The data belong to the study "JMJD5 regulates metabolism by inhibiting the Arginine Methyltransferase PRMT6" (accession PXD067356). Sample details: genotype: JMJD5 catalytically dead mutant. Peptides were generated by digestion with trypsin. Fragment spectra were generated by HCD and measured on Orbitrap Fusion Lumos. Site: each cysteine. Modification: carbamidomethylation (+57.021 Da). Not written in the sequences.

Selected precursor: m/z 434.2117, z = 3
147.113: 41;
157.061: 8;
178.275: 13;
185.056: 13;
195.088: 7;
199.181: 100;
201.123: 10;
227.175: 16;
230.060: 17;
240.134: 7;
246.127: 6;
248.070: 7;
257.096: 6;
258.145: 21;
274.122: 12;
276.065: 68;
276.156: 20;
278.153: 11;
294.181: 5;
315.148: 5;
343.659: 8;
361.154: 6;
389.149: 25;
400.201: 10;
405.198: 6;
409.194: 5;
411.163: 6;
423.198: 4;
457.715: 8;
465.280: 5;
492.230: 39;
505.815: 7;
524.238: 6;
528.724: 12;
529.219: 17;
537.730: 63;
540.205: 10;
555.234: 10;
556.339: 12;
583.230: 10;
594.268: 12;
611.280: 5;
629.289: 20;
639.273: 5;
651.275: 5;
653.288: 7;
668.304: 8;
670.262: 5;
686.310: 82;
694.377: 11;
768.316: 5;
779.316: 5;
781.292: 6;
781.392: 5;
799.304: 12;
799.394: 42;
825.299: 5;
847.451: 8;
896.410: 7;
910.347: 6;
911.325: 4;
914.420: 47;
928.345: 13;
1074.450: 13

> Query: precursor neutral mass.
1299.613 Da [(m/z − 1.00728) × 3].

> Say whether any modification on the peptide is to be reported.
Negative.

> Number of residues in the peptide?
It has 11 residues.

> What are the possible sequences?
LLCDIGHSEEK (99%)

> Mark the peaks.
147.113,y1
276.156,y2
405.198,y3
492.230,y4
629.289,y5
315.148,y5²⁺
686.310,y6
343.659,y6²⁺
799.394,y7
400.201,y7²⁺
914.420,y8
457.715,y8²⁺
1074.450,y9
537.730,y9²⁺
594.268,y10²⁺
227.175,b2
258.145,y2-H2O
611.280,y5-H2O
668.304,y6-H2O
896.410,y8-H2O
528.724,y9-H2O²⁺
529.219,y9-NH3²⁺
199.181,a2
195.088,internal GH
246.127,internal LC-CO
248.070,internal CD-CO
274.122,internal LC
276.065,internal CD
389.149,internal LCD
411.163,internal GHSE
423.198,internal DIGH

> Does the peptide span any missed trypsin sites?
The peptide contains none.

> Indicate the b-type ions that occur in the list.
b2.

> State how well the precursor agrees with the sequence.
Calc. m/z 434.2116, error +0.3 ppm.